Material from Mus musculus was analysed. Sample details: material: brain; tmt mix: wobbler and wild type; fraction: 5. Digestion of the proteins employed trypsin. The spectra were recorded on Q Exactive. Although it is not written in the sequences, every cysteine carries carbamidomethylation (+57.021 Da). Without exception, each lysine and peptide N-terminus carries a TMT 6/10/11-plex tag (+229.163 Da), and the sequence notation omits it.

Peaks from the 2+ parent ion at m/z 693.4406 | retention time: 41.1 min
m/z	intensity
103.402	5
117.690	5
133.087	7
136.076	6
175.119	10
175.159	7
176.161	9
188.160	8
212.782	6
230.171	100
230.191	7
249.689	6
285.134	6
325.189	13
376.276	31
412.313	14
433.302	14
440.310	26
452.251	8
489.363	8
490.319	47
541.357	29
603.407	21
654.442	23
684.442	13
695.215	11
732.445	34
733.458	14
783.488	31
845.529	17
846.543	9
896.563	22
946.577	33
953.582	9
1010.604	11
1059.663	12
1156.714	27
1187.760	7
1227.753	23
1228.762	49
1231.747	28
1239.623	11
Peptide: PITLELGGK [0.99]
Mods: only the fixed ones; Error: -2.1 ppm; Bond coverage: 8 of 8; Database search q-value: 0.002; Precursor neutral mass: 1384.867 Da
Fragment ions:
mz,ion
230.171,tag ion
376.276,y1
412.313,a2
433.302,y2
440.310,b2
490.319,y3
541.357,b3
603.407,y4
654.442,b4
684.442,precursor-H2O++
732.445,y5
783.488,b5
845.529,y6
896.563,b6
946.577,y7
953.582,b7
1010.604,b8
1059.663,y8